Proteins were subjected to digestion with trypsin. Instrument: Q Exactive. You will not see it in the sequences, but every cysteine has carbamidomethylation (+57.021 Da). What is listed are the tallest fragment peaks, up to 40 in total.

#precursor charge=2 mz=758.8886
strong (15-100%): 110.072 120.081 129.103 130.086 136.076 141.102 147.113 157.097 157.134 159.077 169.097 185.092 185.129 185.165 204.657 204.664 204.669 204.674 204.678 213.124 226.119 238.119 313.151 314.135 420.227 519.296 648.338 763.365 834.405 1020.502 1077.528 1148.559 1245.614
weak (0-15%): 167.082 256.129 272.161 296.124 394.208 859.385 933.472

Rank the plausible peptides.
IASPAGSVADEVCIK
Confidence: 0.99
Next best: none in contention

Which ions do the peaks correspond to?
129.10: y1-H2O
130.09: y1-NH3
141.10: PA-CO internal
147.11: y1
157.10: SP-CO internal
157.13: a2
159.08: AS internal
167.08: SP-H2O internal
169.10: PA internal
185.09: SP internal
185.13: b2
226.12: PAG internal
238.12: ASP-H2O internal
256.13: ASP internal
272.16: b3
313.15: SPAG internal
420.23: y3
519.30: y4
648.34: y5
763.37: y6
834.41: y7
933.47: y8
1020.50: y9
1077.53: y10
1148.56: y11
1245.61: y12

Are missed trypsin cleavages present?
None present.

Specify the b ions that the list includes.
b2 and b3.

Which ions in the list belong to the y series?
y1, y3, y4, y5, y6, y7, y8, y9, y10, y11 and y12.

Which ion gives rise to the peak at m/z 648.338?
The peak at m/z 648.338 is the ion y5, which here means the last 5 residues (EVCIK), charge 1+.